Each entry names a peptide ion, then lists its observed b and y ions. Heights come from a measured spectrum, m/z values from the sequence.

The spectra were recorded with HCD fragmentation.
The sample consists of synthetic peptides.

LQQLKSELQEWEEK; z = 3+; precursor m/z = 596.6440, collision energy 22
147.1128 Th / 31 (y1)
242.1499 Th / 438 (b2)
276.1554 Th / 47 (y2)
370.2085 Th / 62 (b3)
414.2347 Th / 31 (b7++)
424.6929 Th / 47 (y6++)
470.7767 Th / 62 (b8++)
481.2349 Th / 31 (y7++)
483.2926 Th / 31 (b4)
534.8060 Th / 62 (b9++)
599.3273 Th / 47 (b10++)
653.3197 Th / 78 (y10++)
709.8618 Th / 172 (y11++)
720.3199 Th / 156 (y5)
756.8883 Th / 47 (b12++)
773.8910 Th / 1000 (y12++)
821.4096 Th / 31 (b13++)
827.4622 Th / 78 (b7)
837.9203 Th / 109 (y13++)
848.3785 Th / 125 (y6)
940.5462 Th / 31 (b8)
961.4625 Th / 31 (y7)
1177.5371 Th / 16 (y9)

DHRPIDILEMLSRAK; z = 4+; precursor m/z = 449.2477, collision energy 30
147.1128 Th / 61 (y1)
205.1008 Th / 30 (b3++)
231.1452 Th / 30 (y4++)
253.0931 Th / 121 (b2)
287.6872 Th / 151 (y5++)
310.1692 Th / 61 (b5++)
353.2074 Th / 182 (y6++)
367.6826 Th / 515 (b6++)
374.2510 Th / 30 (y3)
409.1942 Th / 30 (b3)
417.7287 Th / 61 (y7++)
424.2247 Th / 606 (b7++)
445.2359 Th / 364 (b11+++)
461.2831 Th / 970 (y4)
462.5989 Th / 30 (y12+++)
474.2708 Th / 121 (y8++)
480.7667 Th / 485 (b8++)
514.6326 Th / 151 (y13+++)
530.8128 Th / 61 (y9++)
545.2880 Th / 1000 (b9++)
574.3671 Th / 636 (y5)
588.3263 Th / 91 (y10++)
610.8082 Th / 91 (b10++)
619.3311 Th / 30 (b5)
644.8683 Th / 91 (y11++)
705.4076 Th / 212 (y6)
734.3580 Th / 151 (b6)
834.4502 Th / 91 (y7)
847.4421 Th / 182 (b7)
960.5261 Th / 61 (b8)
1089.5687 Th / 91 (b9)

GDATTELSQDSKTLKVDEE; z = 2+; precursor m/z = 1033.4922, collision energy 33
148.0604 Th / 120 (y1)
173.0557 Th / 210 (b2)
244.0928 Th / 810 (b3)
277.1030 Th / 130 (y2)
345.1405 Th / 570 (b4)
392.1300 Th / 100 (y3)
446.1881 Th / 140 (b5)
491.1984 Th / 150 (y4)
575.2308 Th / 330 (b6)
619.2933 Th / 1000 (y5)
688.3148 Th / 180 (b7)
689.8384 Th / 110 (y12++)
724.3492 Th / 110 (b14++)
732.3774 Th / 410 (y6)
746.3805 Th / 120 (y13++)
775.3469 Th / 90 (b8)
788.3967 Th / 50 (b15++)
810.9018 Th / 90 (y14++)
833.4251 Th / 360 (y7)
837.9308 Th / 140 (b16++)
861.4256 Th / 90 (y15++)
895.4443 Th / 180 (b17++)
911.9495 Th / 90 (y16++)
947.4680 Th / 70 (y17++)
959.9656 Th / 40 (b18++)
961.5201 Th / 140 (y8)
1048.5521 Th / 500 (y9)
1163.5790 Th / 310 (y10)
1291.6376 Th / 160 (y11)
1334.6071 Th / 140 (b13)
1378.6697 Th / 710 (y12)
1447.6910 Th / 180 (b14)
1491.7537 Th / 350 (y13)
1575.7860 Th / 50 (b15)
1620.7963 Th / 150 (y14)
1721.8440 Th / 130 (y15)

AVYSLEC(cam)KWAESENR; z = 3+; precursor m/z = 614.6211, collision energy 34
171.1128 Th / 320 (b2)
175.1190 Th / 160 (y1)
289.1619 Th / 200 (y2)
334.1761 Th / 50 (b3)
418.2045 Th / 50 (y3)
421.2082 Th / 20 (b4)
505.2365 Th / 410 (y4)
510.2489 Th / 100 (y8++)
590.2642 Th / 200 (y9++)
634.2791 Th / 370 (y5)
654.7855 Th / 120 (y10++)
705.3162 Th / 820 (y6)
711.3275 Th / 180 (y11++)
754.8436 Th / 310 (y12++)
836.3752 Th / 310 (y13++)
891.3955 Th / 1000 (y7)
1019.4905 Th / 220 (y8)
1179.5211 Th / 210 (y9)
1308.5637 Th / 100 (y10)

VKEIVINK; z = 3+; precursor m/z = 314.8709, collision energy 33
147.1128 Th / 440 (y1)
187.6235 Th / 20 (y3++)
228.1707 Th / 280 (b2)
261.1557 Th / 1000 (y2)
357.2133 Th / 520 (b3)
358.2211 Th / 90 (y6++)
374.2398 Th / 470 (y3)
470.2973 Th / 180 (b4)
473.3082 Th / 70 (y4)
569.3657 Th / 10 (b5)
586.3923 Th / 10 (y5)

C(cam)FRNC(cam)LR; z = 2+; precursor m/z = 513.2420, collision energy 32
175.1190 Th / 1000 (y1)
288.2030 Th / 150 (y2)
308.1064 Th / 130 (b2)
359.6925 Th / 30 (y5++)
369.6442 Th / 250 (b5++)
433.2267 Th / 40 (y6++)
448.2337 Th / 220 (y3)
464.2075 Th / 190 (b3)
562.2766 Th / 750 (y4)
578.2504 Th / 170 (b4)
738.2810 Th / 450 (b5)
851.3651 Th / 400 (b6)

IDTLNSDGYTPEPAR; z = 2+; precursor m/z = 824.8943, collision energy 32
175.1190 Th / 110 (y1)
229.1183 Th / 370 (b2)
246.1561 Th / 20 (y2)
330.1660 Th / 640 (b3)
343.2088 Th / 570 (y3)
443.2500 Th / 50 (b4)
472.2514 Th / 50 (y4)
546.7515 Th / 100 (y10++)
557.2930 Th / 60 (b5)
569.3042 Th / 980 (y5)
644.3250 Th / 30 (b6)
660.3149 Th / 50 (y12++)
670.3519 Th / 590 (y6)
759.3519 Th / 40 (b7)
816.3734 Th / 30 (b8)
833.4152 Th / 190 (y7)
890.4366 Th / 710 (y8)
979.4367 Th / 20 (b9)
1005.4636 Th / 480 (y9)
1080.4844 Th / 20 (b10)
1092.4956 Th / 840 (y10)
1206.5386 Th / 1000 (y11)
1319.6227 Th / 180 (y12)
1403.6326 Th / 20 (b13)
1420.6703 Th / 70 (y13)
1535.6973 Th / 60 (y14)

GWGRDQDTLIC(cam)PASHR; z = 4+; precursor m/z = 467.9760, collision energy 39
175.1190 Th / 540 (y1)
244.1080 Th / 80 (b2)
284.1535 Th / 110 (y5++)
312.1779 Th / 110 (y2)
364.1689 Th / 80 (y6++)
399.2099 Th / 200 (y3)
457.2306 Th / 60 (b4)
470.2470 Th / 220 (y4)
515.2410 Th / 30 (b9++)
567.2997 Th / 1000 (y5)
727.3304 Th / 320 (y6)
815.3431 Th / 80 (b7)
840.4145 Th / 110 (y7)
916.3907 Th / 70 (b8)
1029.4749 Th / 60 (b9)

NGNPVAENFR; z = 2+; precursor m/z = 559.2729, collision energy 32
172.0717 Th / 130 (b2)
175.1190 Th / 90 (y1)
286.1146 Th / 160 (b3)
416.7192 Th / 230 (y7++)
436.2303 Th / 70 (y3)
565.2729 Th / 70 (y4)
636.3100 Th / 330 (y5)
735.3784 Th / 140 (y6)
832.4312 Th / 1000 (y7)
946.4741 Th / 20 (y8)